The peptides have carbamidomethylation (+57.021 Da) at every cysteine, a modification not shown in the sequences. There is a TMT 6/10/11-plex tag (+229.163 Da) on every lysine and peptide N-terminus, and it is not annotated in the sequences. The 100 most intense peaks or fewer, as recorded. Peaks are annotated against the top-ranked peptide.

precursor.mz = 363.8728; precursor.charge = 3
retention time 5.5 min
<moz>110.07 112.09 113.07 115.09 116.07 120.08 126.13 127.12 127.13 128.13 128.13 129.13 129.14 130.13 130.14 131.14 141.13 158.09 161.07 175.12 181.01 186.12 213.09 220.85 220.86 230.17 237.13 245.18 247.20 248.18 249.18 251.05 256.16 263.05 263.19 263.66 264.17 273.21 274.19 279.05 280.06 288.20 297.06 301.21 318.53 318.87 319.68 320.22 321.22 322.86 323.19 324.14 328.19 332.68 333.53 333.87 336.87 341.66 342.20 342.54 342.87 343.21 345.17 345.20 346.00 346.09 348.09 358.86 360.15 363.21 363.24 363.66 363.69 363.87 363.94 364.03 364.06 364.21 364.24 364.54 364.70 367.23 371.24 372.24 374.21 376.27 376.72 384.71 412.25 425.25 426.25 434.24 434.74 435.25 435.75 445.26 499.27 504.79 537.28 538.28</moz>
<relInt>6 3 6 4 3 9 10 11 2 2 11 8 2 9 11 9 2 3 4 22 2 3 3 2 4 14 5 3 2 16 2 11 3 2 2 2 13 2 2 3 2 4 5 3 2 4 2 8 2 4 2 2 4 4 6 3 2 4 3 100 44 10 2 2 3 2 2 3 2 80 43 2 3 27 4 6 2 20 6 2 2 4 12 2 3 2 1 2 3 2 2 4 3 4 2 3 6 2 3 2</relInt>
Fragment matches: Imm-R-NH3 at 112.09; tag reporter at 126.13; tag reporter at 127.12; tag reporter at 127.13; tag reporter at 128.13; tag reporter at 128.13; tag reporter at 129.13; tag reporter at 129.14; tag reporter at 130.13; tag reporter at 130.14; tag reporter at 131.14; y1-NH3 at 158.09; y1 at 175.12; y3(2+) at 186.12; cleaved tag at 230.17; y4(2+) at 264.17; a1 at 273.21; y2 at 274.19; b1 at 301.21; parent-CH4SO(3+) at 342.54; parent-CH4SO(3+) 13C at 342.87; parent-CH4SO(3+) 13C2 at 343.21; parent(3+) at 363.87; y3 at 371.24; y3 13C at 372.24; b3-CH4SO at 499.27
Putative peptide: AM[+15.9949]DRPVR
Estimated confidence: confident
Precursor mass error: +0.2 ppm; Bond coverage: 5 of 6; Protein match: UDP-N-acetylmuramoylalanine--D-glutamate ligase (murD, A0A6P1ZN46); Protein positions: 325-331; Order not fixed by the main ion series: M2-D3

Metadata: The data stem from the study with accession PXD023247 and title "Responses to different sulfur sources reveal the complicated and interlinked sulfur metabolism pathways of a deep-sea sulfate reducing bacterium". The sample was taken from Oceanidesulfovibrio marinus. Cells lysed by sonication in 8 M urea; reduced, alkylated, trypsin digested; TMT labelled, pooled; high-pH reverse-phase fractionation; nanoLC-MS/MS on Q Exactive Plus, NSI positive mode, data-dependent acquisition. Sample details: run type: fraction series; strain: CS1; material: cells. Cleavage enzyme: trypsin. The measurements used Q Exactive Plus as the mass spectrometer and HCD for fragmentation.